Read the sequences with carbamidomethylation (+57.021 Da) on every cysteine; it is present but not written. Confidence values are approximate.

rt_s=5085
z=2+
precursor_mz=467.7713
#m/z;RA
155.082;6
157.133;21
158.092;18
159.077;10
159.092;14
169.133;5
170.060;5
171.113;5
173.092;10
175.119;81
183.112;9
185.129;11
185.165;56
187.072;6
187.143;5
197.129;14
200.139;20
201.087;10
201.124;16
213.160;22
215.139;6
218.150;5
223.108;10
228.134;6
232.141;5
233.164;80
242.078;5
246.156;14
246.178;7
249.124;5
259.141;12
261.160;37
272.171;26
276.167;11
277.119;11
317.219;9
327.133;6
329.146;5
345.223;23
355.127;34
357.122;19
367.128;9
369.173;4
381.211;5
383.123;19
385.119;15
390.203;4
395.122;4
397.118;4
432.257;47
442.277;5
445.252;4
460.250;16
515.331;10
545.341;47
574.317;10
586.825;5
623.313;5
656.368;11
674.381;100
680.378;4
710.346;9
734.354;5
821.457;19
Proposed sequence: LFEIGVTR (firm)
Modifications: none
Theoretical neutral mass: 933.5284 Da
Precursor error: -0.3 ppm
Share of listed intensity explained: 49%
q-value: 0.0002
Labelled peaks: y1-NH3 at 158.092 | int IG at 171.113 | y1 at 175.119 | int VT-H2O at 183.112 | int VT at 201.124 | a2 at 233.164 | int FE-CO at 249.124 | y2-NH3 at 259.141 | b2 at 261.160 | y2 at 276.167 | int FE at 277.119 | b3 at 390.203 | y4 at 432.257 | y5 at 545.341 | y6-H2O at 656.368 | y6 at 674.381 | y7 at 821.457

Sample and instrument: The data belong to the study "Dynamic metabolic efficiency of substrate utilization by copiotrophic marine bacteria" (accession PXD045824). Species in the dataset: Alteromonas macleodii and Ruegeria pomeroyi DSS-3. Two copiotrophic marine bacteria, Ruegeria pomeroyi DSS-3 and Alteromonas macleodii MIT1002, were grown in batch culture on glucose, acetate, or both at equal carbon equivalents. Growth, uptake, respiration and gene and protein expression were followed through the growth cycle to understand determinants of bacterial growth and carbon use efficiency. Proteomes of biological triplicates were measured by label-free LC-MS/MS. Recorded for this sample: strain: DSS-3; material: cells; medium: acetate. enzyme=trypsin. Recorded on Orbitrap Fusion.